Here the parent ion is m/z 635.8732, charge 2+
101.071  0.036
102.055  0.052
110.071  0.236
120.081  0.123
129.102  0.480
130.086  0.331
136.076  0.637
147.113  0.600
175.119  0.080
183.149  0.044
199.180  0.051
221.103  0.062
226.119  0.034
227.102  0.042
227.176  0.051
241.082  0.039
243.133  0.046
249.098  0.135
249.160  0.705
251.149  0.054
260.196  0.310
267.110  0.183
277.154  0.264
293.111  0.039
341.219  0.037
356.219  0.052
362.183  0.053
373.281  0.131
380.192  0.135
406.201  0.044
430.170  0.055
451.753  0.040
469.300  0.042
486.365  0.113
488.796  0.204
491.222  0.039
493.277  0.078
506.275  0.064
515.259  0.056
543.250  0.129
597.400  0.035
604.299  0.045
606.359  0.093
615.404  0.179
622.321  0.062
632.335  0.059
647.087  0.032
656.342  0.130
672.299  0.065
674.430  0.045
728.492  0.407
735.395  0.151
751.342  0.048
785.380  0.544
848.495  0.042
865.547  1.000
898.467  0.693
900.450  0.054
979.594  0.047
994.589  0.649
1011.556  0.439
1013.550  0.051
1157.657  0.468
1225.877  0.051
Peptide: LYEHLEILLK
Chance of being right: 99%
Molecular formula: C61H99N13O16
Monoisotopic mass: 1269.7333 Da
Precursor mass error: -1.1 ppm
Backbone bonds with an ion: 9 of 9
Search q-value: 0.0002
From protein: Male fertility factor kl5 (kl-5, Q5LJN5)
Species: Drosophila melanogaster
Precursor neutral mass: 1269.732 Da
Order not fixed by the main ion series: none
Fragment ions: 102.055: imm E | 110.071: imm H | 129.102: y1-H2O+ | 130.086: y1-NH3+ | 136.076: imm Y | 147.113: y1+ | 199.180: IL-CO internal | 227.176: IL internal | 243.133: LE internal | 249.098: EH-H2O internal | 249.160: a2+ | 251.149: HL internal | 260.196: y2+ | 267.110: EH internal | 277.154: b2+ | 293.111: YE internal | 356.219: LEI internal | 362.183: EHL-H2O internal | 373.281: y3+ | 380.192: EHL internal | 406.201: b3+ | 430.170: YEH internal | 469.300: LEIL internal | 486.365: y4+ | 488.796: y8-H2O++ | 493.277: HLEI internal | 506.275: b8++ | 515.259: a4+ | 543.250: b4+ | 597.400: y5-H2O+ | 615.404: y5+ | 656.342: b5+ | 728.492: y6+ | 785.380: b6+ | 865.547: y7+ | 898.467: b7+ | 994.589: y8+ | 1011.556: b8+ | 1157.657: y9+

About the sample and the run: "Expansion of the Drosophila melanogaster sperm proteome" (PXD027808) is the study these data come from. The sample comes from Drosophila melanogaster. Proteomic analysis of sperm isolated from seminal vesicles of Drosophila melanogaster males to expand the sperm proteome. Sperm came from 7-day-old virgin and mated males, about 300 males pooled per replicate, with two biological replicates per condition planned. Sperm in LDS buffer with reducing agent, 1D SDS-PAGE, in-gel trypsin digestion; nano C18 EASY-spray column, 120 min acetonitrile gradient; Q Exactive, data-dependent Top 20 MS/MS. Recorded for this sample: strain: w1118; material: sperm from seminal vesicles; time: 7 days old; medium: cornmeal medium. Enzyme: trypsin. What were the spectra measured on? Q Exactive.